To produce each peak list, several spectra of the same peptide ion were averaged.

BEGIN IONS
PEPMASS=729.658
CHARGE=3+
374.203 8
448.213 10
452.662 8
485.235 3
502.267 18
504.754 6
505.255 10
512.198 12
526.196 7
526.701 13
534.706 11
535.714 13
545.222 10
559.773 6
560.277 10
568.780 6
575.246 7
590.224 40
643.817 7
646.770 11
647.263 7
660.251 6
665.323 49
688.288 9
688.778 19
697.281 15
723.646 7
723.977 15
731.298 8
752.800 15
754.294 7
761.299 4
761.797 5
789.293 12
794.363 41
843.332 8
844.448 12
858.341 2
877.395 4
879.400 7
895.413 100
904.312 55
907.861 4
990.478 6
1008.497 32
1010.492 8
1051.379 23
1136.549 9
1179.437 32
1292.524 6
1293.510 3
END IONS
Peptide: SRGEDDEDFQITEYQAQR (prob. 99%)
Calculated mass: 2185.9512 Da
Explained intensity: 84%
Bond coverage: 11 of 17
Order taken from the database: S1-D5, A16-R18
Ions assigned: {"y3": 374.203, "y4": 502.267, "y5": 665.323, "y6": 794.363, "y7": 895.413, "y7++": 448.213, "y8": 1008.497, "y8++": 504.754, "y9": 1136.549, "y9++": 568.780, "b5": 545.222, "b6": 660.251, "b7": 789.293, "b8": 904.312, "b8++": 452.662, "b9": 1051.379, "b9++": 526.196, "b10": 1179.437, "b10++": 590.224, "b11": 1292.524, "b11++": 646.770, "b12++": 697.281, "b13++": 761.797, "b14++": 843.332, "y4-NH3": 485.235, "y7-H2O": 877.395, "y8-H2O": 990.478, "y9-H2O++": 559.773, "y9-NH3++": 560.277, "b12-H2O++": 688.288, "b12-NH3++": 688.778, "b13-H2O++": 752.800, "a7": 761.299, "precursor-H2O+++": 723.646, "precursor-NH3+++": 723.977, "b11++ isotope": 647.263, "b11 isotope": 1293.510}

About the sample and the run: Biological source: Zea mays. These are CID spectra.